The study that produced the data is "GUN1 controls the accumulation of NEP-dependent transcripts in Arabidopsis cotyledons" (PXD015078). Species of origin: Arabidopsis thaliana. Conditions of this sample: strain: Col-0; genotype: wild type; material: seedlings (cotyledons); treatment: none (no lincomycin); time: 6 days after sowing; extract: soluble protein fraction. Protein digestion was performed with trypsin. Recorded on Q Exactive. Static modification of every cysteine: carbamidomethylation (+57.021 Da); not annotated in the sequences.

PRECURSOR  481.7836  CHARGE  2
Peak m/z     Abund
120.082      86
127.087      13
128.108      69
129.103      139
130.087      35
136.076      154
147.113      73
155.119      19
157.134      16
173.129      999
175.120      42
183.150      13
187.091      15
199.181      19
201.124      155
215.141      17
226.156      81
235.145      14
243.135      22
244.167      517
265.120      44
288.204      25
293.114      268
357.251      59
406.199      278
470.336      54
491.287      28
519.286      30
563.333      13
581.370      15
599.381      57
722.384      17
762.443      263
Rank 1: TYLDLPIK
Assignment confidence: highly likely
Alternatives: TYLDLIPK [less likely]
Modified residues: none | Monoisotopic mass: 961.5484 Da | Explained intensity: 15% | Bond coverage: 4 of 7
Ions assigned under the best match: 147.113 = y1, 357.251 = y3, 470.336 = y4, 265.120 = b2, 129.103 = y1-H2O, 130.087 = y1-NH3, 136.076 = immonium Y